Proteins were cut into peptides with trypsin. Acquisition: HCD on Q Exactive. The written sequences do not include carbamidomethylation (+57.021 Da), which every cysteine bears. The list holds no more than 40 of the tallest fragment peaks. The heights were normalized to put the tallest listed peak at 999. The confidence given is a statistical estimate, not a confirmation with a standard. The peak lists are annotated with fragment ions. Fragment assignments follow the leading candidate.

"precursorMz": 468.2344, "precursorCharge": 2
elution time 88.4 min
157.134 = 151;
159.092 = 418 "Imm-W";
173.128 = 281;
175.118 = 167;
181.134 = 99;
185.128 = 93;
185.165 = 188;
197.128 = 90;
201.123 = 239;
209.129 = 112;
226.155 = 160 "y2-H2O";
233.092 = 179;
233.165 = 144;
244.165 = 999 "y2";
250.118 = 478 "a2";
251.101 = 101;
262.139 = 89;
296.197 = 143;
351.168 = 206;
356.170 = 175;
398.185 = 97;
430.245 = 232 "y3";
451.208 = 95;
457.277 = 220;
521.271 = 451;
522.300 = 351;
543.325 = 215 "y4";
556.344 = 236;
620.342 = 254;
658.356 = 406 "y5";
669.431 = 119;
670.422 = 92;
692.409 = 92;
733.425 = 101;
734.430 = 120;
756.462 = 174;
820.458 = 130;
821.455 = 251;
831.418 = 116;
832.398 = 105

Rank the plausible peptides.
NYDLWPK - 0.98
Further peaks fit a co-eluting peptide: ISIVGIGM[Oxidation]K, charge 2, m/z 467.27; its peaks: 201.123 is b2; 351.168 is y3; 620.342 is y6; 733.425 is y7; 820.458 is y8